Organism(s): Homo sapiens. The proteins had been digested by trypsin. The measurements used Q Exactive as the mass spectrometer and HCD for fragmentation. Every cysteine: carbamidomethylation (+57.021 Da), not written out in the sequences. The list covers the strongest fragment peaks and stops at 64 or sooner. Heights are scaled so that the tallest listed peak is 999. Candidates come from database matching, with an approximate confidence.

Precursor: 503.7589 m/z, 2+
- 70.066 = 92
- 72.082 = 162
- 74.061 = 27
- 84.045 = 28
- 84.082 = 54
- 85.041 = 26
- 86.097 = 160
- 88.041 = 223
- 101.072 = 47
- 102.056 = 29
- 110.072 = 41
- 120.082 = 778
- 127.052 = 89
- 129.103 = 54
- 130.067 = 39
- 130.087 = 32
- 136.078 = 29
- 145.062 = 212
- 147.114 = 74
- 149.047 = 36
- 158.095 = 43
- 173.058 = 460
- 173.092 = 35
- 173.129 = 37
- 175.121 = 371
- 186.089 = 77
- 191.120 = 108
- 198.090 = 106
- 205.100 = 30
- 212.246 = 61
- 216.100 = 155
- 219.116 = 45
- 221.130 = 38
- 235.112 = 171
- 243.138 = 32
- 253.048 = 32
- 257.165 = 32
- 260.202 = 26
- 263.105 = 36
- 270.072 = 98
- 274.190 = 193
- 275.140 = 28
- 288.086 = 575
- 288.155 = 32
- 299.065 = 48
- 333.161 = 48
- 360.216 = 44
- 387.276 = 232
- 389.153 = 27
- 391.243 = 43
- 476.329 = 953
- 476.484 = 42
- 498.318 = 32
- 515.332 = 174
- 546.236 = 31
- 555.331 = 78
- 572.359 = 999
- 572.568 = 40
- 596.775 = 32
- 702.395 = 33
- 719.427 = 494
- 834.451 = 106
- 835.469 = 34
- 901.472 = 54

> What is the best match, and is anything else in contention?
DGDFGQIVR (99%)

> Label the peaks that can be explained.
| m/z | ion |
|---|---|
| 72.082 | Imm-V |
| 84.045 | Imm-Q-NH3 |
| 86.097 | Imm-L/I |
| 88.041 | a1 |
| 101.072 | Imm-Q |
| 120.082 | Imm-F |
| 145.062 | a2 |
| 158.095 | y1-NH3 |
| 173.058 | b2 |
| 175.121 | y1 |
| 186.089 | internal GQ |
| 205.100 | internal FG |
| 235.112 | internal DF-CO |
| 257.165 | y2-NH3 |
| 263.105 | internal DF |
| 270.072 | b3-H2O |
| 274.190 | y2 |
| 288.086 | b3 |
| 333.161 | internal FGQ |
| 360.216 | y6++ |
| 387.276 | y3 |
| 515.332 | y4 |
| 555.331 | y5-NH3 |
| 572.359 | y5 |
| 702.395 | y6-NH3 |
| 719.427 | y6 |
| 834.451 | y7 |

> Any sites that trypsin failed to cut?
None were missed.